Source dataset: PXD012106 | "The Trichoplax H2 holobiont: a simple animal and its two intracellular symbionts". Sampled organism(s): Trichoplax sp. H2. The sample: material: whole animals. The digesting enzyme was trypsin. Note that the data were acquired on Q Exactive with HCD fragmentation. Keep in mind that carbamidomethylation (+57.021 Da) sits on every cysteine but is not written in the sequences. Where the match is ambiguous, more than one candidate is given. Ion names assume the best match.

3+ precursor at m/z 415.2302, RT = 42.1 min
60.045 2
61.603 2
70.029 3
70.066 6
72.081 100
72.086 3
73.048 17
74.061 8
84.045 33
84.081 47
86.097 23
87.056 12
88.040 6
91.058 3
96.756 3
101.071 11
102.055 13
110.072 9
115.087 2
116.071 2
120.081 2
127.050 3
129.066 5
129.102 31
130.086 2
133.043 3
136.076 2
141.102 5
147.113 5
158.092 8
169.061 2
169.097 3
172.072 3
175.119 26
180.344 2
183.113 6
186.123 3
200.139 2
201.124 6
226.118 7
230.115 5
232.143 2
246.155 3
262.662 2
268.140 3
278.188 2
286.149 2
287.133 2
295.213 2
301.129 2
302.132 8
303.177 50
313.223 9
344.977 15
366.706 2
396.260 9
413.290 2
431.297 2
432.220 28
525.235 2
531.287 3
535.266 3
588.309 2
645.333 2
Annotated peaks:
ion	m/z
immonium V	72.081
immonium T	74.061
immonium E-H2O	84.045
immonium K-NH3	84.081
immonium L/I	86.097
immonium N	87.056
immonium Q	101.071
immonium E	102.055
int GA	129.066
y1-NH3	158.092
int GN	172.072
y1	175.119
b2-NH3	183.113
b2	200.139
int TQ	230.115
y2	246.155
b5-H2O++	262.662
y3-NH3	286.149
int TQG	287.133
b3-H2O	295.213
y3	303.177
b3	313.223
b4-H2O	396.260
y4	432.220
y5	531.287
y6	645.333
Best match: KALTQGNVEGAR
P(correct): 0.99
Modified residues: none | Elemental formula: C51H90N18O18 | Error: +0.6 ppm | Intensity explained: 70% | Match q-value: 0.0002 | Source protein: Uncharacterized protein (TRIADDRAFT_63571, B3RJD6) | Position in protein: 35-46 | Residues whose order the peaks leave open: K1-A2, T4-G6